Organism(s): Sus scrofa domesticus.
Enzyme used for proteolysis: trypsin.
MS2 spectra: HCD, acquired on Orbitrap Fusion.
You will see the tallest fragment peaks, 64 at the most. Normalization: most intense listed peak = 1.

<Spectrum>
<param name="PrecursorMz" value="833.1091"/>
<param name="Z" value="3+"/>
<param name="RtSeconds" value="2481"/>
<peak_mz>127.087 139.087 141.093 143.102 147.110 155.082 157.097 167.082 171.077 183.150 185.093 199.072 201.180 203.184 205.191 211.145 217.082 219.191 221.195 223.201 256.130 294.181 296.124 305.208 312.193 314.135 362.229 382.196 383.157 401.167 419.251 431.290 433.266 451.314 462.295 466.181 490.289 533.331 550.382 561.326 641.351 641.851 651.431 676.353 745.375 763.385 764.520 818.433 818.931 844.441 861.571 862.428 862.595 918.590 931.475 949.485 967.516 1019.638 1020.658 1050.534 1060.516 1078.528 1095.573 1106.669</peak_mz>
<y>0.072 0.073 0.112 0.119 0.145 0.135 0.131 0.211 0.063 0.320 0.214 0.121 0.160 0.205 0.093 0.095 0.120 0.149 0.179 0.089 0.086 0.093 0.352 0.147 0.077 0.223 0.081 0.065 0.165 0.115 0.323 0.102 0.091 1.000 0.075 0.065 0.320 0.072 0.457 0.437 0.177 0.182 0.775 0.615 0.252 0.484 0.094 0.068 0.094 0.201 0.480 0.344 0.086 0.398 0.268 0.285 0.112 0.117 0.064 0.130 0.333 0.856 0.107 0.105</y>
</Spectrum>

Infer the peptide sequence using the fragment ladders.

The precursor sits at m/z 833.1091 with charge 3+, so the neutral mass is 2496.305 Da.

For the y series, read from the C-terminus and start from water plus a proton (19.018):
y1 451.314: +432.296 = K(+304.21)
y2 550.382: +99.068 = V
y3 651.431: +101.049 = T
y4 764.520: +113.089 = L/I
y5 861.571: +97.051 = P
y6 918.590: +57.019 = G
y7 1019.638: +101.048 = T
y8 1106.669: +87.031 = S
What remains between the final y ion and the whole peptide (MH+)? 1390.64 = an unread stretch

b ions read from the N-terminal end; the starting point is a proton (1.007):
b1 419.251: +418.244 = N with the terminal +304.21
b2 490.289: +71.038 = A
b3 561.326: +71.037 = A
b4 676.353: +115.027 = D
b5 763.385: +87.032 = S
b7 949.485: +186.100 = possibly S + V (order not shown)
b8 1078.528: +129.043 = E

The complement of y 1106.669 lies 313.12 from b 1078.528: an unread stretch

These steps get as far as (itraq8)-NAADS<186.100>E<313.12>STGPLTVK(itraq8), leaving the gaps open. L stands for leucine or isoleucine, which have the same mass.

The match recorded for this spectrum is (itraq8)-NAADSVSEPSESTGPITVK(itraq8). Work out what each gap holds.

- VS: calculated 186.100, observed 186.100
- PSE: calculated 313.127, observed 313.12
Peptide mass: 2496.317 Da (calculated).

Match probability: 99%
Peak identities: 451.314: y1, 1078.528: b8, 651.431: y3, 676.353: b4, 763.385: b5, 861.571: y5, 550.382: y2, 561.326: b3, 918.590: y6, 296.124: internal-SEP-H2O, 1060.516: b8-H2O, 419.251: b1, 490.289: b2, 183.150: internal-PI-CO, 949.485: b7, 931.475: b7-H2O, 745.375: b5-H2O, 314.135: internal-SEP, 185.093: internal-PS, 167.082: internal-PS-H2O, 844.441: b6-H2O, 155.082: internal-GP, 157.097: internal-PS-CO, 1050.534: a8, 199.072: internal-SE-H2O, 217.082: internal-SE, 1019.638: y7, 401.167: internal-SEPS, 1106.669: y8, 431.290: y5^2+, 211.145: internal-PI, 764.520: y4, 818.931: y13^2+ 13C, 256.130: internal-TGP, 462.295: a2, 533.331: a3, 127.087: internal-GP-CO, 818.433: y13^2+